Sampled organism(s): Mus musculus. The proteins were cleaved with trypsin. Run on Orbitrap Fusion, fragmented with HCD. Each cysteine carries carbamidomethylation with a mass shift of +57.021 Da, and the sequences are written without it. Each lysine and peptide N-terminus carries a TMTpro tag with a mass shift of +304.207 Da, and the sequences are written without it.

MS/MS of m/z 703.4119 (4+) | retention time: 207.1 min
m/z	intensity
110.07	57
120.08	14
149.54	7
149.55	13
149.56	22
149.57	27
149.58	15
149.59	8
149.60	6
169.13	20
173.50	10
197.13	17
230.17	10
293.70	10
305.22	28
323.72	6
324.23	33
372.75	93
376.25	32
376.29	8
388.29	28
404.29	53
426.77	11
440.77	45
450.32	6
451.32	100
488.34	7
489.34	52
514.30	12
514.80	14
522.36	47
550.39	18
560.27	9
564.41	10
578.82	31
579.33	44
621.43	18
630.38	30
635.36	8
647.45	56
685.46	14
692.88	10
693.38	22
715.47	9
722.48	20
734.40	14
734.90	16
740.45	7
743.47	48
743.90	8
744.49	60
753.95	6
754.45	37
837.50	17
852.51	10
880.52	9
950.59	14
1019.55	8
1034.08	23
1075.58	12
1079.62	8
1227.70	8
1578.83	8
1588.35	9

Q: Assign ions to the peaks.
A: 120.08 F immonium, 305.22 intact tag, 324.23 y3^2, 372.75 y4^2, 376.25 b1, 451.32 y1, 489.34 b2, 550.39 y2, 560.27 internal PVFTD, 647.45 y3, 685.46 b4, 744.49 y4, 754.45 b9^2, 852.51 b11^2, 1034.08 b14^2, 1075.58 b8

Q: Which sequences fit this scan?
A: ALPVSGMDKPVFTDPPVK
Estimated probability: 0.99

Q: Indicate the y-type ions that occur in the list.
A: y1, y2, y3 and y4.

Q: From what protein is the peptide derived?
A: Peptidyl-prolyl cis-trans isomerase NIMA-interacting 4 (Pin4, Q9CWW6), residues 100 to 117.

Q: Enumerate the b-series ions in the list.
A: b1, b2, b4, b8, b9, b11 and b14.

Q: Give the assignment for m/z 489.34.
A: m/z 489.34 = b2; the first 2 residues (AL), charge 1+.